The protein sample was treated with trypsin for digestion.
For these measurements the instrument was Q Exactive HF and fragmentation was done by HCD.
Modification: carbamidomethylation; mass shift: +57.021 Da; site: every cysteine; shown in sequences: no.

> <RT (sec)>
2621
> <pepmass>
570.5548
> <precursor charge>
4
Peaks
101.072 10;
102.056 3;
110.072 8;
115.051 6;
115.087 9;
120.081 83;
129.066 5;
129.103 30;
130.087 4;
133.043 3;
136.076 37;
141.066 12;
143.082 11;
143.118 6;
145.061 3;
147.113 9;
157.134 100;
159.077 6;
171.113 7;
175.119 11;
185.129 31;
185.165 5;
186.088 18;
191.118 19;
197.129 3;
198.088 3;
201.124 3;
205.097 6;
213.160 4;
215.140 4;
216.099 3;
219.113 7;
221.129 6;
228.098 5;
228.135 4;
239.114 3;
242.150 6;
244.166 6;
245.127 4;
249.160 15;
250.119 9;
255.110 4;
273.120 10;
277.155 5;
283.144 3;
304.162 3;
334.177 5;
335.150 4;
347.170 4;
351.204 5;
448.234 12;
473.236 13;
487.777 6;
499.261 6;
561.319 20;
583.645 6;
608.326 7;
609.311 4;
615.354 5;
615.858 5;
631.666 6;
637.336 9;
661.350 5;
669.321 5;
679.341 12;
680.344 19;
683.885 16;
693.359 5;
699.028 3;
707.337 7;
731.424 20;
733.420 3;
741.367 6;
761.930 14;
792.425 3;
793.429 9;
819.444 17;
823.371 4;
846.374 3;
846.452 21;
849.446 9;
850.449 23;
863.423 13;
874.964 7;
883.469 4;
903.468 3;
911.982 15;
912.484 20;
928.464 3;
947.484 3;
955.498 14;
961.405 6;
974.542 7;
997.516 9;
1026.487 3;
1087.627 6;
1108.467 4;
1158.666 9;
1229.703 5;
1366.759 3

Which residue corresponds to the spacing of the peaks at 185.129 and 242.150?
The spacing comes out at 57.021. That corresponds to glycine (G), residue mass 57.021.

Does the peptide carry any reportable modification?
The answer is no.

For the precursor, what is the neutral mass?
Neutral mass = 4 × (m/z − 1.00728) = 2278.190 Da.

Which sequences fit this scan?
ALGGASGQDGVHAALKDGIILCR (0.99)

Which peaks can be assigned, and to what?
a2 157.13, b2 185.13, y7 846.45, y4 561.32, y17^2 13C 912.48, y6 731.42, internal GGA 186.09, y15^2 819.44, y12^2 683.89, y17^2 911.98, y18^2 955.50, y14^2 761.93, y3 448.23, y1 175.12, immonium Q 101.07, internal SGQ 273.12, y18^3 637.34, y10 1158.67, immonium H 110.07, y8 974.54, y17^3 608.33, y16-NH3^2 874.96, y8^2 487.78, b3 242.15, y9 1087.63, y11 1229.70, y11^2 13C 615.86, y11^2 615.35, internal SGQ-H2O 255.11, y16^2 883.47, internal LGG 228.14, y2 335.15, y13^2 733.42, y17-NH3^2 903.47, internal GAS 216.10, internal GAS-H2O 198.09, y21^3 699.03, y12 1366.76, immonium C(cam) 133.04

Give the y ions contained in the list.
y1, y2, y3, y4, y6, y7, y8, y9, y10, y11, y12, y13, y14, y15, y16, y17, y18 and y21.

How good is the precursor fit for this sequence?
Calc. m/z 570.5536, error +2.1 ppm.

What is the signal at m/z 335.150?
m/z 335.150 is assigned as y2, that is, the last 2 residues (CR), charge 1+.

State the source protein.
Transgelin (LOC116290234, A0A6P8HBT5, Actinia tenebrosa), residues 42 to 64.